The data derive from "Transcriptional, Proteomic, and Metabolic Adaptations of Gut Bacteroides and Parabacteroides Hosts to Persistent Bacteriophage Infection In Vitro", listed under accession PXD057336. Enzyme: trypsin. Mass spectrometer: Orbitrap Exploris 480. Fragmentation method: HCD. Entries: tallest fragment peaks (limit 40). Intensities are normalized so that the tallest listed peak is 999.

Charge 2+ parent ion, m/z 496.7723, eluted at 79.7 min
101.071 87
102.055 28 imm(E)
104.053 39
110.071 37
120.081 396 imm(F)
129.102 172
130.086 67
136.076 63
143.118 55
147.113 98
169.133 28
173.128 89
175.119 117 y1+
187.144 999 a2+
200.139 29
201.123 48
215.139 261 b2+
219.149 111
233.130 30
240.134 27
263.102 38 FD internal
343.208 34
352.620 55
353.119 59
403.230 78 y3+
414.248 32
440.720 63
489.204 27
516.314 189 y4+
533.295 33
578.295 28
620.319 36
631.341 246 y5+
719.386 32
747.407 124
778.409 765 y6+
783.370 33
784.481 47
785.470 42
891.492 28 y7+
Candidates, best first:
#1 TLFDIVER (highly likely, 90%)
#2 TIFDIVER (less likely, 10%)
Leucine and isoleucine cannot be told apart here.
Theoretical neutral mass: 991.5338 Da
Precursor error: -3.8 ppm
Backbone bonds with an ion: 6 of 7
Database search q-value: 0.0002
Observed mass: 991.530 Da
Order taken from the database: V6-E7